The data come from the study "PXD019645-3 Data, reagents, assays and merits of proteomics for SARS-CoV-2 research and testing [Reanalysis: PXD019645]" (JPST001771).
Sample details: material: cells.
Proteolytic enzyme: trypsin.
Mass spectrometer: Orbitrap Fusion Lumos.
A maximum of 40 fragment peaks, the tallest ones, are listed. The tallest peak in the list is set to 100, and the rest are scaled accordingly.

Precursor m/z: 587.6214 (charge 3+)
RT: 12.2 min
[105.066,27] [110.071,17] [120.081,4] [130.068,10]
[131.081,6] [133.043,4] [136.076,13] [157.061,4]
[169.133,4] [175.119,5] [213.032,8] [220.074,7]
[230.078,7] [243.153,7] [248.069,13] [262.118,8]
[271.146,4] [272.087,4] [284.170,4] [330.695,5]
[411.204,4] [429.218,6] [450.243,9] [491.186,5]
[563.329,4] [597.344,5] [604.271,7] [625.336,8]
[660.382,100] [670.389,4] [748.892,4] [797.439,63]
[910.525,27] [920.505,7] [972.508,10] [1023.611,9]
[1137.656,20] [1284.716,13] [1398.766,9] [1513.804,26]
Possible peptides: {"SC[+57.0215]DNFNLLHPIFQR": 0.99}
Modified residues: carbamidomethylation on C2 | Theoretical neutral mass: 1759.8464 Da | Mass error: -2.3 ppm | Intensity explained: 71% | Backbone bonds with an ion: 11 of 13 | Observed mass: 1759.842 Da
Explained peaks: 175.12: y1+ | 450.24: y3+ | 563.33: y4+ | 660.38: y5+ | 330.70: y5++ | 797.44: y6+ | 910.53: y7+ | 1023.61: y8+ | 1137.66: y9+ | 1284.72: y10+ | 1398.77: y11+ | 1513.80: y12+ | 248.07: b2+ | 748.89: y12-NH3++ | 220.07: a2+ | 230.08: int(DN) | 262.12: int(NF) | 491.19: int(DNFN) | 110.07: imm H | 120.08: imm F | 133.04: imm C(cam)